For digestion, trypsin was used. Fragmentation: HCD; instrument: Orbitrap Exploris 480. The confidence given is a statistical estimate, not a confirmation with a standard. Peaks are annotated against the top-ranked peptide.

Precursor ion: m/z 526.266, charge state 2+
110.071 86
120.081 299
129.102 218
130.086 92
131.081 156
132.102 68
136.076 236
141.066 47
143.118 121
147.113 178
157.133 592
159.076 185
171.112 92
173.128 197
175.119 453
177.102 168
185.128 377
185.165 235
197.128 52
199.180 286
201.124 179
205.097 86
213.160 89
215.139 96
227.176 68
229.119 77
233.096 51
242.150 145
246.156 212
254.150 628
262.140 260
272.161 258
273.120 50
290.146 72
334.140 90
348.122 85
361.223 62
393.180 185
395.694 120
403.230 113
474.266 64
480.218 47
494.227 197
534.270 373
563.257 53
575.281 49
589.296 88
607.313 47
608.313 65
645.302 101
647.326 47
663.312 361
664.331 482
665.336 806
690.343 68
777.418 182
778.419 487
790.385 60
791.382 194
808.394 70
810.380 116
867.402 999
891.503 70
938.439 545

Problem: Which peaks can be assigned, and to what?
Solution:
175.119,y1
290.146,y2
403.230,y3
534.270,y4
663.312,y5
810.380,y6
867.402,y7
938.439,y8
185.128,b2
242.150,b3
273.120,y2-NH3
645.302,y5-H2O
157.133,a2
334.140,int. GFE
120.081,immonium F

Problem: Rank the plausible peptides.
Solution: LAGFEMIDR
Posterior probability: 0.99
Other possibilities: none

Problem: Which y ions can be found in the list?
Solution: y1, y2, y3, y4, y5, y6, y7 and y8.

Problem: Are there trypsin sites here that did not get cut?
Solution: Zero missed sites.

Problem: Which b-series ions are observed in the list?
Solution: b2 and b3.

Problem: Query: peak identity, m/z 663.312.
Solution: Ion: y5. m/z: 663.312. Corresponds to the last 5 residues (EMIDR), charge 1+.